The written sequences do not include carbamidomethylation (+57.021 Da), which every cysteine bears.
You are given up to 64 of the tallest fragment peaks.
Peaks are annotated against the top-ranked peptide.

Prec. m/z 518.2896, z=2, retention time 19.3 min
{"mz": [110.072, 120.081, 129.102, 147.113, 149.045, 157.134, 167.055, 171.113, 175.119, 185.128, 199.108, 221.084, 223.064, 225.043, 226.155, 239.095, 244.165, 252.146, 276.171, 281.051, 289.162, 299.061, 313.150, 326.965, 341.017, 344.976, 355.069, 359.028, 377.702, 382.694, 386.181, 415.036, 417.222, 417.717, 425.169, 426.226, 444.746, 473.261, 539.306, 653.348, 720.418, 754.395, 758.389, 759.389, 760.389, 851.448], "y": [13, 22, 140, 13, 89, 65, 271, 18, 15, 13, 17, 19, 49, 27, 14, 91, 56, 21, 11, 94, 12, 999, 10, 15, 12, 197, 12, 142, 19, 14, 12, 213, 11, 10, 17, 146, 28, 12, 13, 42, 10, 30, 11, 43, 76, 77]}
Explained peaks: y7 851.448; a2 157.134; y5 653.348; y6 754.395; y6 2+ 377.702; y1 175.119; b2 185.128; immonium H 110.072; y4 539.306; y2 289.162; y7-H2O 2+ 417.222; y7-NH3 2+ 417.717
Interpretation: AIPTNIHNR
Assignment confidence: fairly high, 90%
Modifications: none | Theoretical neutral mass: 1034.5621 Da | Precursor mass error: +2.4 ppm | Intensity explained: 10% | Backbone bonds with an ion: 6 of 8 | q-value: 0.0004 | From protein: Acetylornithine aminotransferase (A0A0F7SP53) | Location: 419-427 | Organism: Phaffia rhodozyma | Observed mass: 1034.565 Da

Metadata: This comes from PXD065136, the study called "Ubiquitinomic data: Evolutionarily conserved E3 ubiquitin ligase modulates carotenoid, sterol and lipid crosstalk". The sample comes from Phaffia rhodozyma. Experimental condition: strain: CBS 6938; genotype: wild type; material: cells; time: 12 h culture; extract: K-ε-GG ubiquitin remnant peptide enrichment. The proteins were cleaved with trypsin. These are HCD spectra acquired on Q Exactive HF-X.